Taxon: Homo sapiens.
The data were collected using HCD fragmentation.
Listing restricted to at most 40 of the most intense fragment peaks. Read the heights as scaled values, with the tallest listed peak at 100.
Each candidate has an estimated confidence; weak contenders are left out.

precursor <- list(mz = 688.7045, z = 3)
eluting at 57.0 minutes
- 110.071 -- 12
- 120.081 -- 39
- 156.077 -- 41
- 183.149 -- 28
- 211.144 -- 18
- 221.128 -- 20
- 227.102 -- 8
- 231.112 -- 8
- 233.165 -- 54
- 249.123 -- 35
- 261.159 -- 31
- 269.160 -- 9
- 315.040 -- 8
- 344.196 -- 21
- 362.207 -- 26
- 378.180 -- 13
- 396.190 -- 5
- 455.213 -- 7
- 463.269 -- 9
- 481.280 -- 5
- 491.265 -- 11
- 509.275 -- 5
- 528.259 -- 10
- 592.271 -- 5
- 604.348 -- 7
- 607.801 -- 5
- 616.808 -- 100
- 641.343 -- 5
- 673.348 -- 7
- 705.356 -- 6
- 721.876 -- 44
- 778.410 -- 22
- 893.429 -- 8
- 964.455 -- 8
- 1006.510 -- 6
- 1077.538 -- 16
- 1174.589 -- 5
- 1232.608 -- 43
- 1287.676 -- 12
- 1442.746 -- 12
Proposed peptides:
* LFTFLPLPEIDHIMQLH 99%
Error: +0.1 ppm
Bond coverage: 12 of 16
From protein: Tyrosine--tRNA ligase, mitochondrial (YARS2, Q9Y2Z4)
Observed mass: 2063.092 Da
Residues whose order the peaks leave open: L1-F2, P8-E9, D11-H12, M14-Q15
Ion assignments:
| m/z | ion |
|---|---|
| 110.071 | Imm-H |
| 120.081 | Imm-F |
| 156.077 | y1 |
| 183.149 | internal LP-CO |
| 211.144 | internal LP |
| 221.128 | internal FT-CO |
| 227.102 | internal PE |
| 231.112 | internal FT-H2O |
| 233.165 | a2 |
| 249.123 | internal FT |
| 261.159 | b2 |
| 269.160 | y2 |
| 344.196 | b3-H2O |
| 362.207 | b3 |
| 378.180 | internal FTF-H2O |
| 396.190 | internal FTF |
| 455.213 | internal PEID |
| 481.280 | a4 |
| 491.265 | b4-H2O |
| 509.275 | b4 |
| 528.259 | y4 |
| 592.271 | internal PEIDH |
| 604.348 | b5-H2O |
| 607.801 | y10-H2O++ |
| 616.808 | y10++ |
| 641.343 | y5 |
| 673.348 | y11++ |
| 705.356 | internal PEIDHI |
| 721.876 | y12++ |
| 893.429 | y7 |
| 1006.510 | y8 |
| 1232.608 | y10 |
| 1442.746 | y12 |